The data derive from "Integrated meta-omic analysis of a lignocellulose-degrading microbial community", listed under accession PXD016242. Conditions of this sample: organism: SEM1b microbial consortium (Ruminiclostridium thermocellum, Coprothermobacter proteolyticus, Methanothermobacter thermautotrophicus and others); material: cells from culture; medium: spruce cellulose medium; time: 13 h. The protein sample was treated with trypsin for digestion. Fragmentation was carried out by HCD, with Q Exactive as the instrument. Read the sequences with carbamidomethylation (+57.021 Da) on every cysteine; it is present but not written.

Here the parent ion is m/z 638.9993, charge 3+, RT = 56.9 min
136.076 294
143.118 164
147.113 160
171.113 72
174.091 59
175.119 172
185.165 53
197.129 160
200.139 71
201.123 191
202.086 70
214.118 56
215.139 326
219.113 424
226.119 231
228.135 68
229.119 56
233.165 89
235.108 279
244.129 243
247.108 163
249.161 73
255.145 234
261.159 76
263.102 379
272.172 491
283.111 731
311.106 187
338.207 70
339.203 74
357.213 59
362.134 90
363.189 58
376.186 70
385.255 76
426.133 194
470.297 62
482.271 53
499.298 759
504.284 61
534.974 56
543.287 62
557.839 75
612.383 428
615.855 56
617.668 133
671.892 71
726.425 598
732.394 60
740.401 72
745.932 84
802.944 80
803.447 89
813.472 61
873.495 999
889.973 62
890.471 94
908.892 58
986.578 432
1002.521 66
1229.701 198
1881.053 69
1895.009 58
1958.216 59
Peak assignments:
y_1 +R 175.12
y_2 +P 272.17
y_3 +L 385.26
y_4 +N 499.30
y_5 +I 612.38
y_6 +N 726.43
y_7 +F 873.50
y_8 +L 986.58
y_9^2+ +K 557.84
y_10 +D 1229.70
y_11^2+ +L 671.89
y_13^2+ +DF 802.94
b_2 +M(+15.99)Y 311.11
b_3 +D 426.13
y_2-17 255.15
y_4-17 482.27
b_2-64 247.11
b_3-64 362.13
a_2 283.11
precursor-64^3+ 617.67
internal-NI-28 200.14
internal-LD-28 201.12
internal-NI 228.14
internal-LD 229.12
internal-FL-28 233.17
internal-DF-28 235.11
internal-DK 244.13
internal-FL 261.16
internal-DF 263.10
internal-LDK 357.21
internal-DFL 376.19
internal-LDKL 470.30
internal-FLDK 504.28
imm. Y 136.08
y_13^2+ iso1 803.45
Match: M(+15.99)YDFLDKLFNINLPR
Estimated probability: 99%
Modified residues: oxidation on M1 | Theoretical neutral mass: 1913.9710 Da | Error: +2.7 ppm | Share of listed intensity explained: 74% | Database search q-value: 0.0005 | Taxon: Tepidanaerobacter acetatoxydans | Neutral mass: 1913.976 Da | Residues the ladder does not order: M1-Y2